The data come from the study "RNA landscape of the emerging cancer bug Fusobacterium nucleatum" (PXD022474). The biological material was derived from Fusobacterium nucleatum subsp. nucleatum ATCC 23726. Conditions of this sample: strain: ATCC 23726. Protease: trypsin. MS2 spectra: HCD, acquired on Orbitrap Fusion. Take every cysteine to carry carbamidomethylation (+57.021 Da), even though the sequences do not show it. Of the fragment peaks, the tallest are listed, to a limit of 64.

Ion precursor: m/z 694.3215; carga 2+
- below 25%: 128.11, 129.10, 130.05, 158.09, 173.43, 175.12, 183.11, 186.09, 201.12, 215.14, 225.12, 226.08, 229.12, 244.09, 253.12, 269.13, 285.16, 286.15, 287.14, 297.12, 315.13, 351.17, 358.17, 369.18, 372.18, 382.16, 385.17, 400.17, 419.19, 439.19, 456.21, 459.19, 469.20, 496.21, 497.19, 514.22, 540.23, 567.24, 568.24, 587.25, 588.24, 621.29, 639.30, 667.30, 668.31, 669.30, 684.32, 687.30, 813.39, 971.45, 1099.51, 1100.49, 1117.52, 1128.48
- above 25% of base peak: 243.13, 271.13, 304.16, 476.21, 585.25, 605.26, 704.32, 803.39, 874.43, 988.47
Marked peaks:
175.12: y1 +R
304.16: y2 +E
419.19: y3 +D
476.21: y4 +G
605.26: y5 +E
704.32: y6 +V
803.39: y7 +V
874.43: y8 +A
988.47: y9 +N
1117.52: y10 +E
271.13: b2 +[+42.0106]-DL
400.17: b3 +E
514.22: b4 +N
585.25: b5 +A
684.32: b6 +V
158.09: y1-17
286.15: y2-18
287.14: y2-17
459.19: y4-17
587.25: y5-18
971.45: y9-17
1099.51: y10-18
1100.49: y10-17
253.12: b2-18
382.16: b3-18
496.21: b4-18
497.19: b4-17
567.24: b5-18
667.30: b6-17
130.05: a1
243.13: a2
372.18: a3
186.09: internal NA
201.12: internal VE-28
229.12: internal VE
285.16: internal NAV
297.12: internal ENA-18
315.13: internal ENA
Possible sequences:
  [+42.0106]-DLENAVVEGDER - 25%
Observed mass: 1386.628 Da